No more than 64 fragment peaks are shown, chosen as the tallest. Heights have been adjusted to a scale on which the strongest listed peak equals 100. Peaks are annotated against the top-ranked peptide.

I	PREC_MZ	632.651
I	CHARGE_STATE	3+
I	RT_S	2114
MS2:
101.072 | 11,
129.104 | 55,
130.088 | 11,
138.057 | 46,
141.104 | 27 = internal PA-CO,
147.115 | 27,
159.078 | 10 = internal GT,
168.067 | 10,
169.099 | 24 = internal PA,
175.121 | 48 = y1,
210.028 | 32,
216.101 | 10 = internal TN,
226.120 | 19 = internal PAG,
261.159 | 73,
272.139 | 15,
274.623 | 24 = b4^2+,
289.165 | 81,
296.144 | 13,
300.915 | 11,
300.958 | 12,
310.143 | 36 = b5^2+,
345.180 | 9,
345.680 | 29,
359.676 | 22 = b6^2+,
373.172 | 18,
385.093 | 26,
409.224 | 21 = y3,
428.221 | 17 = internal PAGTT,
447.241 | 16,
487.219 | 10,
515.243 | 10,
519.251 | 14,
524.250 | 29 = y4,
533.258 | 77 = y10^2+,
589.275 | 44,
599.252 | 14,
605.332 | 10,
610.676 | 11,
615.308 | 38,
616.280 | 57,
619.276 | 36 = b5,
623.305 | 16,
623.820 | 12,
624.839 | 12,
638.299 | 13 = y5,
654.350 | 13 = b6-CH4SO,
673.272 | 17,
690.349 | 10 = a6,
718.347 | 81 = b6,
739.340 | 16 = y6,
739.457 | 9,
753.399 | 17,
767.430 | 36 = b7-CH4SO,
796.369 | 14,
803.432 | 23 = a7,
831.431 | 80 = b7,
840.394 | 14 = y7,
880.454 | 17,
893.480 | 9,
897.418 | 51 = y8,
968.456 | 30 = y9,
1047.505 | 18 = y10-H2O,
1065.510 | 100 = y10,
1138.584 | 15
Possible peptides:
#1 RPM[+15.9949]M[+15.9949]AVIPAGTTNDYAR (prob. 0.99)
Modifications: oxidation on M3 and oxidation on M4 | Formula: C79H130N24O26S2 | Theoretical neutral mass: 1894.9030 Da | Matched intensity: 51% | Neutral mass: 1894.931 Da

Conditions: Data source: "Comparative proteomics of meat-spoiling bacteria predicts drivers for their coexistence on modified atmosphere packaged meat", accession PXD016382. Conditions of this sample: material: bacterial cells; medium: meat simulation medium; time: exponential growth phase. The peptides come from proteins digested with trypsin. Spectra were recorded on Q Exactive HF-X using HCD fragmentation.